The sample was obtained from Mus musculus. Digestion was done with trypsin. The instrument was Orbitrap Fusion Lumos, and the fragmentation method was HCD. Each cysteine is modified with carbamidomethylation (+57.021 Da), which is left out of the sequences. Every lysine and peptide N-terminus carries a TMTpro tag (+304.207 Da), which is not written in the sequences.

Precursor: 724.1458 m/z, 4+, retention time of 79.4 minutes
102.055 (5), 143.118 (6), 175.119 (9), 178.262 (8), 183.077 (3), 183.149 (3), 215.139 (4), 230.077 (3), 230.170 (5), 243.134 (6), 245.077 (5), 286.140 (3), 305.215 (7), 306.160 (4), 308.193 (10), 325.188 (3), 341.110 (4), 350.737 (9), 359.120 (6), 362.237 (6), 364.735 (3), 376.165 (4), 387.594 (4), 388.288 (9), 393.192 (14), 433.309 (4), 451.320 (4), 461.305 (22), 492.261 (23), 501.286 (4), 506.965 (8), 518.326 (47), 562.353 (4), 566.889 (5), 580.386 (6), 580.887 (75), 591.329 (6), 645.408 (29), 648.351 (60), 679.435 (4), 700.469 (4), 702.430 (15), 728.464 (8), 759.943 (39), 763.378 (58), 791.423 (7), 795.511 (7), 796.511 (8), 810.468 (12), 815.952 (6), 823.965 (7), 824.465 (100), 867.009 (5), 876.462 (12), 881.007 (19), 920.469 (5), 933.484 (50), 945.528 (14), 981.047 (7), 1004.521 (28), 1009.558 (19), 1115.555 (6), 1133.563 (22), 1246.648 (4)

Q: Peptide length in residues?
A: The peptide is 22 residues long.

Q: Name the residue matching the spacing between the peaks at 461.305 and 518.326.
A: The spacing of 57.021 matches glycine (G), whose residue mass is 57.021.

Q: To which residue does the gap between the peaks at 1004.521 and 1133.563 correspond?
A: The step is 129.042; glutamate (E) has residue mass 129.043 and matches it.

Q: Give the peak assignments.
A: imm E = 102.055; y1 = 175.119; EI-28 internal = 215.139; ND internal = 230.077; EI internal = 243.134; DE internal = 245.077; GID internal = 286.140; cleaved tag = 305.215; y2 = 306.160; END-18 internal = 341.110; END internal = 359.120; b1 = 362.237; y3-17 = 376.165; y3 = 393.192; a2 = 433.309; b2 = 461.305; y4 = 492.261; b3 = 518.326; KE internal = 562.353; b6(2+) = 580.887; y5 = 591.329; b7(2+) = 645.408; y6 = 648.351; a5 = 700.469; b8(2+) = 702.430; b5 = 728.464; b9(2+) = 759.943; y7 = 763.378; KEND internal = 791.423; b10-17(2+) = 815.952; b10(2+) = 824.465; y8 = 876.462; b11(2+) = 881.007; y9 = 933.484; b12(2+) = 945.528; b13(2+) = 981.047; y10 = 1004.521; b14(2+) = 1009.558; y11-18 = 1115.555; y11 = 1133.563; y12 = 1246.648

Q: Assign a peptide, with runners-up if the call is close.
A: GVGPIKENDEIEAGIDGVVSMR (0.99)

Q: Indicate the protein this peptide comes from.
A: Oxaloacetate tautomerase FAHD1, mitochondrial (Fahd1, Q8R0F8), residues 192 to 213.

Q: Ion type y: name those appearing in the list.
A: y1, y2, y3, y4, y5, y6, y7, y8, y9, y10, y11 and y12.

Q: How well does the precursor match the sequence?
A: Error in ppm: +1.0 (calculated m/z 724.1451).